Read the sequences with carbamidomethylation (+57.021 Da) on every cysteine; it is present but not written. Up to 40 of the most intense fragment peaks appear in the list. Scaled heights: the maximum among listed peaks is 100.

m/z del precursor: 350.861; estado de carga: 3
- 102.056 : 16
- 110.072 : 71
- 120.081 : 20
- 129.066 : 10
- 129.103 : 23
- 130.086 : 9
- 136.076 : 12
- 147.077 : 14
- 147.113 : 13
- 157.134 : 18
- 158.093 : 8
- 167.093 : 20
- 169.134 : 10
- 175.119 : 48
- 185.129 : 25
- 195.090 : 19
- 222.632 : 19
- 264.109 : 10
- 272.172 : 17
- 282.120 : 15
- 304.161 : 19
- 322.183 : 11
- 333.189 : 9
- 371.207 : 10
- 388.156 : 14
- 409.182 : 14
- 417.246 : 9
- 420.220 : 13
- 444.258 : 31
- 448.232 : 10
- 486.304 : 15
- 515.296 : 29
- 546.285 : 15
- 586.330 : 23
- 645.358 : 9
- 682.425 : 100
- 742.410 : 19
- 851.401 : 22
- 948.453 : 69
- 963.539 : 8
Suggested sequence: SSGHPVLTPR
ID confidence: firm
Next best: nothing close
Calculated monoisotopic mass: 1049.5618 Da | Explained intensity: 36% | Backbone bonds with an ion: 5 of 9 | Protein: Centromere protein J C-terminal domain-containing protein (Tb11.02.0810, Q386I1) | Order taken from the database: S2-H4, P5-V6, L7-T8
Peak annotations: imm H = 110.072 | a2 = 147.077 | y1-NH3 = 158.093 | y1 = 175.119 | int SGH-H2O = 264.109 | y2 = 272.172 | int SGH = 282.120 | y4 = 486.304 | y6 = 682.425 | y9 = 963.539

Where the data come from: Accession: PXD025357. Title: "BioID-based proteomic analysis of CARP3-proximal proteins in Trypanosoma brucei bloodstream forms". Sample source (organism): Trypanosoma brucei. Sample conditions: material: cells; time: bloodstream form. Proteolysis was carried out with trypsin. Tandem mass spectra were obtained on Q Exactive. Fragments with a clear isotope pattern were recalculated as singly charged ions.